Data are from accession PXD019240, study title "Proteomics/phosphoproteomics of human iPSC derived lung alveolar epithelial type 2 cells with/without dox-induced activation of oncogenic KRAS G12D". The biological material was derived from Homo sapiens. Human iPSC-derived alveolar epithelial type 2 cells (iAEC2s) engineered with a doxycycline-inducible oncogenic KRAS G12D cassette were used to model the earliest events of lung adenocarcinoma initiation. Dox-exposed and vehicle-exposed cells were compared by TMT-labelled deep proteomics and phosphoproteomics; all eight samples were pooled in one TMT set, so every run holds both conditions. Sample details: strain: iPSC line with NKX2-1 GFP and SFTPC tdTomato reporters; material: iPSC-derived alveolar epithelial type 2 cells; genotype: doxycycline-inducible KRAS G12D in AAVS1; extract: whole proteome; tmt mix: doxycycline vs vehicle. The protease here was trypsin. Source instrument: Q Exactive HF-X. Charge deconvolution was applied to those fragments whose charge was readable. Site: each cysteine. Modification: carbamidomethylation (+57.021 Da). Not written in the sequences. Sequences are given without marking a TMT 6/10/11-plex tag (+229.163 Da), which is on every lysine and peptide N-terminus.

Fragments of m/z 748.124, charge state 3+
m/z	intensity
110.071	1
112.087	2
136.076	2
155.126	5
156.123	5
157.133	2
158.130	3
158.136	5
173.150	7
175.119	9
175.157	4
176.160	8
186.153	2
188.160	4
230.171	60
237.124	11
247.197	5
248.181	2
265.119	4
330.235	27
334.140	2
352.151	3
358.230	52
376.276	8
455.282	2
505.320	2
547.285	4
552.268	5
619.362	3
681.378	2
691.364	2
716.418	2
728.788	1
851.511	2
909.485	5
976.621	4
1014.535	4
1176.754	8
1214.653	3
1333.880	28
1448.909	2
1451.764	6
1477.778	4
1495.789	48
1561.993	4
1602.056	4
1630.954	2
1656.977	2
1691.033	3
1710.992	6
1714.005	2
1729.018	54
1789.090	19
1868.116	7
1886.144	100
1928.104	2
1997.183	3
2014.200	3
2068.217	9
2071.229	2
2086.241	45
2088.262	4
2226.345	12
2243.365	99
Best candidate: QPPEIDKKNEK (confidence 0.99)
PTMs: only the fixed ones
Formula: C89[13C]16H176N20[15N]4O28
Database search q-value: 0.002
Measured neutral mass: 2241.350 Da
Fragment matches: tag ion 230.17; a1+ 330.24; b1+ 358.23; y1+ 376.28; b2+ 455.28; y2+ 505.32; y3+ 619.36; b4+ 681.38; b6+ 909.49; y4+ 976.62; y5+ 1333.88; y6+ 1448.91; y7+ 1561.99; y8+ 1691.03; y10-NH3+ 1868.12